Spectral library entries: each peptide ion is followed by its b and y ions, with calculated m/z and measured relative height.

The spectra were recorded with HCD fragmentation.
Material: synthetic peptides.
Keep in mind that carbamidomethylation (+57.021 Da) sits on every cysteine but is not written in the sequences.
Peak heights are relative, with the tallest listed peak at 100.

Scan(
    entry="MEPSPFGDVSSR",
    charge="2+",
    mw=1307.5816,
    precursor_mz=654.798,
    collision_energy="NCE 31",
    mass_to_charge=[175.12, 261.09, 349.18, 358.14, 384.19, 432.71, 445.18, 448.25, 476.23, 524.76, 563.28, 620.30, 767.37, 864.42, 951.45, 1048.51],
    I=[4, 24, 4, 2, 1, 100, 5, 17, 4, 86, 5, 37, 21, 98, 16, 41],
    ion=["y1", "b2", "y3", "b3", "y7²⁺", "y8²⁺", "b4", "y4", "y9²⁺", "y10²⁺", "y5", "y6", "y7", "y8", "y9", "y10"]
)

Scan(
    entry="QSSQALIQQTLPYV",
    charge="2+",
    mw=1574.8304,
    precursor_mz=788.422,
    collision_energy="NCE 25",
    mass_to_charge=[281.15, 378.20, 491.29, 502.23, 615.31, 720.39, 728.39, 848.45, 856.45, 984.51, 1085.56, 1198.64],
    I=[7, 100, 5, 2, 6, 5, 12, 7, 4, 2, 9, 12],
    ion=["y2", "y3", "y4", "b5", "b6", "y6", "b7", "y7", "b8", "b9", "b10", "b11"]
)

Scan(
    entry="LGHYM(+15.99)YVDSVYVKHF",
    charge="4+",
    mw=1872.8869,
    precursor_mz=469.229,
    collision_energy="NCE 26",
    mass_to_charge=[166.09, 171.11, 265.66, 303.15, 308.17, 309.64, 347.19, 365.19, 391.17, 396.72, 419.55, 431.24, 440.24, 440.70, 471.24, 497.75, 522.91, 530.31, 541.73, 547.29, 568.60, 587.61, 618.27, 628.82, 693.37, 702.34, 781.33, 783.87, 792.44, 879.47, 880.40, 994.50, 1082.46],
    I=[30, 1, 5, 42, 11, 11, 35, 1, 16, 12, 2, 22, 27, 4, 5, 100, 4, 30, 17, 33, 2, 98, 17, 16, 52, 2, 20, 7, 5, 4, 2, 7, 5],
    ion=["y1", "b2", "y4²⁺", "y2", "b3", "b5²⁺", "y5²⁺", "y9³⁺", "b6²⁺", "y6²⁺", "y10³⁺", "y3", "y7²⁺", "b7²⁺", "b4", "y8²⁺", "y12³⁺", "y4", "b9²⁺", "y9²⁺", "y13³⁺", "y14³⁺", "b5", "y10²⁺", "y5", "y11²⁺", "b6", "y12²⁺", "y6", "y7", "b7", "y8", "b9"]
)

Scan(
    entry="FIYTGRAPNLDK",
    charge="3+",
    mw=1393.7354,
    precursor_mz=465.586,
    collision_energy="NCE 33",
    mass_to_charge=[147.11, 261.16, 262.14, 375.22, 435.74, 486.27, 489.27, 567.80, 586.32, 624.34, 657.36, 870.48, 971.53, 1134.59],
    I=[21, 11, 21, 4, 6, 23, 2, 100, 4, 12, 3, 10, 12, 1],
    ion=["y1", "b2", "y2", "y3", "y8²⁺", "y9²⁺", "y4", "y10²⁺", "y5", "y11²⁺", "y6", "y8", "y9", "y10"]
)